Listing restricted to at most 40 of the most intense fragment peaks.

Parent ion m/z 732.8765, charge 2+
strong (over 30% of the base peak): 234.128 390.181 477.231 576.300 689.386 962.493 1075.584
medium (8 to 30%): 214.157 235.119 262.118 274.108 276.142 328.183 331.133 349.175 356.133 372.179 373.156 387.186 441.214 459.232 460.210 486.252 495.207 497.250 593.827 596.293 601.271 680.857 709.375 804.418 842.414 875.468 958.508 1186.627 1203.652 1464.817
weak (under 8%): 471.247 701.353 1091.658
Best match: NFQISADLVQDSK (prob. 99%)
Chemical formula: C63H101N17O23
Calculated monoisotopic mass: 1463.7256 Da
Error: +8.7 ppm
Intensity explained: 70%
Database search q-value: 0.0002
Residues the ladder does not order: N1-F2, D11-K13
Explained peaks:
  234.13 a2
  262.12 b2
  274.11 int. SAD
  349.18 y3
  373.16 b3-17
  390.18 b3
  459.23 y4-18
  460.21 y4-17
  477.23 y4
  576.30 y5
  689.39 y6
  804.42 y7
  875.47 y8
  962.49 y9
  1075.58 y10
  1186.63 y11-17
  1203.65 y11

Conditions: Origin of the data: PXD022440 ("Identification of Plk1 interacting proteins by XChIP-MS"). Sampled organism(s): Xenopus laevis. Sample conditions: material: chromatin immunoprecipitate from sperm nuclei replicated in egg extract; extract: formaldehyde cross-linked chromatin immunoprecipitation, in-gel tryptic digest. Proteins were subjected to digestion with trypsin. Data acquired on TripleTOF 4600.